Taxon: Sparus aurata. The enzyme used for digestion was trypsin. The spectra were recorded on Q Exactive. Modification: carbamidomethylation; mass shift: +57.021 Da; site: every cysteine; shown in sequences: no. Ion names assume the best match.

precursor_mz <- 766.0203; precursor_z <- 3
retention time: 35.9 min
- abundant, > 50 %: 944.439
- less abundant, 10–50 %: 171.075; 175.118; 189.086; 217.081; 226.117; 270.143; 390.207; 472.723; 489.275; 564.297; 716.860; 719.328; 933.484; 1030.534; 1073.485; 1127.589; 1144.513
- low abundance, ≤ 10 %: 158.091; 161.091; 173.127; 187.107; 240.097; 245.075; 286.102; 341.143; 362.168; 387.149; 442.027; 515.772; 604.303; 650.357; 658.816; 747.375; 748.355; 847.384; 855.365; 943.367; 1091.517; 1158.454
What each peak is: 175.118 (y1 +R); 390.207 (y4 +SGA); 489.275 (y5 +V); 604.303 (y6 +D); 719.328 (y7 +D); 847.384 (y8 +Q); 944.439 (y9 +P); 472.723 (y9^2); 1073.485 (y10 +E); 1144.513 (y11 +A); 189.086 (b2 +ST); 158.091 (y1-NH3); 171.075 (b2-H2O); 270.143 (b3-H2O); 161.091 (a2); 187.107 (internal VS); 226.117 (internal PQ); 341.143 (internal PQD)
Best match: STVTSTSTSATQAEPQDDVSGAR
Match confidence: good, 90%
Also possible: n/a
PTMs: none
Formula: C90H150N28O42
Calculated mass: 2295.0462 Da
Cleavages seen: 10 of 22
Organism: Sparus aurata
Order not fixed by the main ion series: S1-T2, V3-Q12, S20-A22